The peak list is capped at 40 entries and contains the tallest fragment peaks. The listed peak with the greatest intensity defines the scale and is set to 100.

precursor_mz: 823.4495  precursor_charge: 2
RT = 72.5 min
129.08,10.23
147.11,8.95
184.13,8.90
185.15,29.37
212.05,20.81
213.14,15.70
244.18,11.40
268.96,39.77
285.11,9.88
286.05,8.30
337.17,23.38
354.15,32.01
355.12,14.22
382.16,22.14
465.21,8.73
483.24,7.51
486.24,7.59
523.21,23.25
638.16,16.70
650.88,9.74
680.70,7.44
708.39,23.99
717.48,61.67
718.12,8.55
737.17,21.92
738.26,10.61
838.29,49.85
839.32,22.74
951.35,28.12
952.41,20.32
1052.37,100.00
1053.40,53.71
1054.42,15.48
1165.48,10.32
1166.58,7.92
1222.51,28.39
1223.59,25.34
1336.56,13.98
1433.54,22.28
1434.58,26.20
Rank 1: IVPNGITLTVDYQGR
ID confidence: firm, 99%
Elemental formula: C73H120N20O23
Monoisotopic mass: 1644.8835 Da
Error: +0.6 ppm
Intensity explained: 64%
Cleavages seen: 10 of 14
Neutral mass: 1644.884 Da
Residues the ladder does not order: I1-V2, Y12-R15
Peak identities:
y(4) 523.21
y(5) 638.16
y(6) 737.17
y(7) 838.29
y(8) 951.35
y(9) 1052.37
y(10) 1165.48
y(11) 1222.51
y(12) 1336.56
y(13) 1433.54
y(13)^2 717.48
y(13)-H2O^2 708.39
a(2) 185.15
y(6) 13C 738.26
y(7) 13C 839.32
y(8) 13C 952.41
y(9) 13C 1053.40
y(10) 13C 1166.58
y(11) 13C 1223.59

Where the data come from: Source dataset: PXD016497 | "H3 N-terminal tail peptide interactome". Sample source (organism): Xenopus laevis. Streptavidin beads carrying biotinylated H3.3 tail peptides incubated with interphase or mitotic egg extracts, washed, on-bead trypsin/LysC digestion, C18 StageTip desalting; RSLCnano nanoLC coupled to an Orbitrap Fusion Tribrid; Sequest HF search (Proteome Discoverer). Conditions of this sample: material: egg extract; extract: biotinylated H3.3 N-terminal tail peptide pull-down, streptavidin beads. Protein cleavage by trypsin. Precursors were fragmented using HCD. Fragment m/z values are accurate only to about 0.5.